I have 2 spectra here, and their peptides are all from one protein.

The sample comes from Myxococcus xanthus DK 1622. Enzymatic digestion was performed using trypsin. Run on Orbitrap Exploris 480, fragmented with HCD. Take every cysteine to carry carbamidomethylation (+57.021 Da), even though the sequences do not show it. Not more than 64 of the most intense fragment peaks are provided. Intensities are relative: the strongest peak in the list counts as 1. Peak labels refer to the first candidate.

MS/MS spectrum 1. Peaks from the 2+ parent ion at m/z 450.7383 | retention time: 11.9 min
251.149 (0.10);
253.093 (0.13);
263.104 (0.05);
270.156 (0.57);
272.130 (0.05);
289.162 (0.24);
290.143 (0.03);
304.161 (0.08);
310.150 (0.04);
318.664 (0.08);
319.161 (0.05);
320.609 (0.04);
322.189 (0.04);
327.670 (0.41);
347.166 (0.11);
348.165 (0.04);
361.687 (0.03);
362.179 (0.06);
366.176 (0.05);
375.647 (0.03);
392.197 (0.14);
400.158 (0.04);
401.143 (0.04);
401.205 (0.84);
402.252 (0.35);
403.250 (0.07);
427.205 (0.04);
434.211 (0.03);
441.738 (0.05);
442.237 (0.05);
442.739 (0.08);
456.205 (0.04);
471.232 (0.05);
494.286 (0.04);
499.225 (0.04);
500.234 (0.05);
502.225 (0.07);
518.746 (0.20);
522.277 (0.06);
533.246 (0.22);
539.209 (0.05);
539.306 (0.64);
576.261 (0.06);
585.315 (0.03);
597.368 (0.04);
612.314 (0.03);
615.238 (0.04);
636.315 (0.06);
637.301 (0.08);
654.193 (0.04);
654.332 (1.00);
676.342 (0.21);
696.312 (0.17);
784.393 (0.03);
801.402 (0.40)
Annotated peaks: 289.16 -> y2 +NR, 539.31 -> y4 +HI, 270.16 -> y4++, 654.33 -> y5 +D, 327.67 -> y5++, 801.40 -> y6 +F, 401.21 -> y6++, 612.31 -> b5, 522.28 -> y4-NH3, 636.32 -> y5-H2O, 637.30 -> y5-NH3, 318.66 -> y5-H2O++, 392.20 -> y6-H2O++, 441.74 -> p-H2O++, 251.15 -> internal-HI, 253.09 -> internal-DH, 263.10 -> internal-FD, 366.18 -> internal-DHI, 442.24 -> p-H2O++ M+1
Likeliest peptide: VFDHINR (99%)

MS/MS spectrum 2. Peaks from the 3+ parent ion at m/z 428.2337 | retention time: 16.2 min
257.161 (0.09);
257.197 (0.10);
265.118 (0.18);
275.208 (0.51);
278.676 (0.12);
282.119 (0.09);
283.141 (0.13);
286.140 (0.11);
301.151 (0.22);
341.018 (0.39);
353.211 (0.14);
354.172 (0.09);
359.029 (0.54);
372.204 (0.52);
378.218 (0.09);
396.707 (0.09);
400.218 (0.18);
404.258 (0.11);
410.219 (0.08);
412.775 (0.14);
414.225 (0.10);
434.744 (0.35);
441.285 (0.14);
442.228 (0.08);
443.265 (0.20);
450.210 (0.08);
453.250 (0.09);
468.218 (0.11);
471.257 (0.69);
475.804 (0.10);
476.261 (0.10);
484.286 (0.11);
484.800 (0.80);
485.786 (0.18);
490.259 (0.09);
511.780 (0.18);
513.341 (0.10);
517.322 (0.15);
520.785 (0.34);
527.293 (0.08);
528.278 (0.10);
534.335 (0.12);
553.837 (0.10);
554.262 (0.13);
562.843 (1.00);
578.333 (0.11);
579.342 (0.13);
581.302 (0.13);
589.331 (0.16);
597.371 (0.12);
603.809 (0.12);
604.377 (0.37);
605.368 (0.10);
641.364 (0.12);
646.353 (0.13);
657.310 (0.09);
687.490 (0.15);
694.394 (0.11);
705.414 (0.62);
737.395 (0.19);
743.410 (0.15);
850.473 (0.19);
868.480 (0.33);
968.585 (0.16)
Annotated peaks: 275.21 -> y2 +KK, 705.41 -> y6, 353.21 -> y6++, 868.48 -> y7 +Y, 434.74 -> y7++, 520.79 -> y9++ +AT, 257.20 -> y2-H2O, 850.47 -> y7-H2O, 476.26 -> y8-H2O++, 511.78 -> y9-H2O++
Likeliest peptide: ELATYTSLEKK (99%)
Probably mixed in: GKDVAIGVSGHSVIIKK (4+), giving 301.15 -> b3, 400.22 -> b4, 471.26 -> b5, 641.36 -> b7, 968.59 -> y9

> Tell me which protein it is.
ATP-dependent helicase, DEAD/DEAH-box family (dedA, Q1D015).

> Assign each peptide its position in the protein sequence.
VFDHINR (158-164), ELATYTSLEKK (376-386).

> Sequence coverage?
18 of 808 residues, which is 2%.